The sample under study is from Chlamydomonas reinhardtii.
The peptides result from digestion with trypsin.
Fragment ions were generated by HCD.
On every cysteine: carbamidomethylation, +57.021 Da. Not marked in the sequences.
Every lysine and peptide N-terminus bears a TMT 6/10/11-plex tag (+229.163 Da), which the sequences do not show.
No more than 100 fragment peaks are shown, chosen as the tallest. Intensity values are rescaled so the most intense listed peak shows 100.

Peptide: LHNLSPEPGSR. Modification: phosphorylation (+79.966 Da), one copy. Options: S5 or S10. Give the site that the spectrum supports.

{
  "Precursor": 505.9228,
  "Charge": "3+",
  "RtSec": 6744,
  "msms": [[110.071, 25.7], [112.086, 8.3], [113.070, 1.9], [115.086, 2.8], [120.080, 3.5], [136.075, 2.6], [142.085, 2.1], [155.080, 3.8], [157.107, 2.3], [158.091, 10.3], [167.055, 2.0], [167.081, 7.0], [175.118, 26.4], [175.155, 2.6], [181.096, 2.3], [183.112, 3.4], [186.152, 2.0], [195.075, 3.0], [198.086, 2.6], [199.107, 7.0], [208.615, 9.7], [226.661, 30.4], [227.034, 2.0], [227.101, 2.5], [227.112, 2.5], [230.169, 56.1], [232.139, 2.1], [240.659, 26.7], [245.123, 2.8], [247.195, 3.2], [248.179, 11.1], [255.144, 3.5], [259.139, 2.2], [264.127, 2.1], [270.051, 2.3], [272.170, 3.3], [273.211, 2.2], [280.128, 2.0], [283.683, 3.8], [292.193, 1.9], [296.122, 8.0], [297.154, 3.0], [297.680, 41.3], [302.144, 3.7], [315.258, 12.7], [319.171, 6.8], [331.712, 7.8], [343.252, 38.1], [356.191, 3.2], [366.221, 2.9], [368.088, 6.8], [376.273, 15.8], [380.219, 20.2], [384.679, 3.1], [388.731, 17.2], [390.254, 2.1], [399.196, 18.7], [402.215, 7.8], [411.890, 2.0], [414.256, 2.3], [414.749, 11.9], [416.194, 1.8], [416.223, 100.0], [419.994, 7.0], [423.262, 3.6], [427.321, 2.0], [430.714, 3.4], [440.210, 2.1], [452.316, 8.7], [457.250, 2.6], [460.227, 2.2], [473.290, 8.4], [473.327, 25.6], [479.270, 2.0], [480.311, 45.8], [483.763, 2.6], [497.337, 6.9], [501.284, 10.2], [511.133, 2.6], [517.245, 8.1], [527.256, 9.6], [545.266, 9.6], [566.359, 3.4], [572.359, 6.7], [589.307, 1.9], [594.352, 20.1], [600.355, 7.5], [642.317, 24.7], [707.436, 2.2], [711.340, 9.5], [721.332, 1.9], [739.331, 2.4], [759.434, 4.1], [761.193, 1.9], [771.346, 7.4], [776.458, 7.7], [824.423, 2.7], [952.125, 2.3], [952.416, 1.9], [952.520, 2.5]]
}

Evidence: y4++ at 208.615, y4+ at 416.223 and y6+ at 642.317. Fits S5. Does not fit S10. The modified residue is S5: LHNLS[Phospho]PEPGSR.

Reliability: firm
Peak assignments:
- y4+, 416.223
- cleaved tag, 230.169
- b2+, 480.311
- b3++, 297.680
- b1+, 343.252
- b2++, 240.659
- y1+, 175.118
- imm(H), 110.071
- y6+, 642.317
- b3+, 594.352
- y4-NH3+, 399.196
- b5-H3PO4++, 388.731
- a1+, 315.258
- y1-NH3+, 158.091
- y4++, 208.615
- y5+, 545.266
- y5-H2O+, 527.256
- y7-H3PO4+, 711.340
- a2+, 452.316
- imm(R-NH3), 112.086
- b5-H3PO4+, 776.458
- int(PE-CO), 199.107
- y3+, 319.171
- int(PG), 155.080
- y3-NH3+, 302.144
- a3+, 566.359
- y2-NH3+, 245.123
- y8-H3PO4+, 824.423
- int(PE), 227.101
- y1-H2O+, 157.107
- b4+, 707.436
- y5-H2O++, 264.127